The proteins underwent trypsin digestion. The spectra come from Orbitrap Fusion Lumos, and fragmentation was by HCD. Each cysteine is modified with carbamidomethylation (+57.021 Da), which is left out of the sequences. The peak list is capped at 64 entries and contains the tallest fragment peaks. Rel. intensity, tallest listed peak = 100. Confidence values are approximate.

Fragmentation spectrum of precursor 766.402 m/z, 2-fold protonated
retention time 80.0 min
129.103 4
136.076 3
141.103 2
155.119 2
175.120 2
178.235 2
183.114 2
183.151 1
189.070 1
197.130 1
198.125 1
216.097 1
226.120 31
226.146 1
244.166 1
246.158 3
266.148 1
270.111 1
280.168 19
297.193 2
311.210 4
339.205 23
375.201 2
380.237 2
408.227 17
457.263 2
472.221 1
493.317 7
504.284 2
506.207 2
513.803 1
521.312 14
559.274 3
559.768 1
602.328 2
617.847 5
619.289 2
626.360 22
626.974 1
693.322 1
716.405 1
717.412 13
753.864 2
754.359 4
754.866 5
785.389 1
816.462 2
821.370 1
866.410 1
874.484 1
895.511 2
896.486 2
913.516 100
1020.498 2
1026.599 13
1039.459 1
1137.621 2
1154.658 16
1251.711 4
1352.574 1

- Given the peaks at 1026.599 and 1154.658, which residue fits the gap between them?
  The two peaks differ by 128.059; this matches glutamine (Q), residue mass 128.059.

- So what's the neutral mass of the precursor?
  1530.789 Da. Working: subtract the proton mass 1.00728 from the m/z, then multiply by 2.

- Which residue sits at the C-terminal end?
  R, that is, arginine.

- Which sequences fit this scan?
  1. S(ph)LPQIPTLNLEAR (very strong, 99%)

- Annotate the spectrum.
  y1	175.120
b2-H3PO4	183.114
int(PQ-CO)	198.125
int(PQ)	226.120
y2	246.158
b3-H3PO4	280.168
int(LPQ)	339.205
y3	375.201
b4-H3PO4	408.227
y8++	457.263
b4	506.207
y9++	513.803
b5-H3PO4	521.312
y5	602.328
y11-NH3++	617.847
b5	619.289
y11++	626.360
prec-H3PO4++	717.412
y7	816.462
y8-H2O	895.511
y8-NH3	896.486
y8	913.516
y9	1026.599
y10	1154.658
y11	1251.711

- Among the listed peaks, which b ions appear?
  b4 and b5.

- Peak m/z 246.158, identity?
  The signal at m/z 246.158 is annotated y2: the last 2 residues (AR), charge 1+.

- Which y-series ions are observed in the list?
  y1, y2, y3, y5, y7, y8, y9, y10 and y11.

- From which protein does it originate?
  Protein-tyrosine kinase 2-beta (Ptk2b, Q9QVP9), residues 375 to 387.